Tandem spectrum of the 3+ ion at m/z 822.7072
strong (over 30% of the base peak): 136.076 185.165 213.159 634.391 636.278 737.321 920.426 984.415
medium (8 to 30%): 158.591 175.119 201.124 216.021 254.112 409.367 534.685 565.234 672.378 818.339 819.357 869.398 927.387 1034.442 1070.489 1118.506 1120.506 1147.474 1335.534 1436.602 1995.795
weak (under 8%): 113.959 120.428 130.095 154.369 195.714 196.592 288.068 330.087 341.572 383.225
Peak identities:
mz,ion
984.415,y8
136.076,imm(Y)
185.165,a2
737.321,y6
213.159,b2
636.278,y5
565.234,y4
927.387,y7
201.124,int VT
818.339,b7
1147.474,y9
175.119,y1
1436.602,y12
1335.534,y11
383.225,b4-H2O
Interpretation: LVTSPC[Carbamidomethyl]C[Carbamidomethyl]IVTSTYGW[Trp->Kynurenin]TANM[Oxidation]ER 90%
PTMs: carbamidomethylation on C6, carbamidomethylation on C7, oxidation to kynurenine on W15 and oxidation on M19
Elemental formula: C103H164N28O36S3
Error: -1.1 ppm
Cleavages seen: 11 of 20
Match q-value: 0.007

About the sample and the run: Biological source: Homo sapiens. Sample details: strain: HCT116; material: cells; treatment: DSP crosslinking; extract: immunoprecipitation, on-bead tryptic digest. Protein cleavage by trypsin. Instrument used: Q Exactive Plus. Charge deconvolution was applied to those fragments whose charge was readable.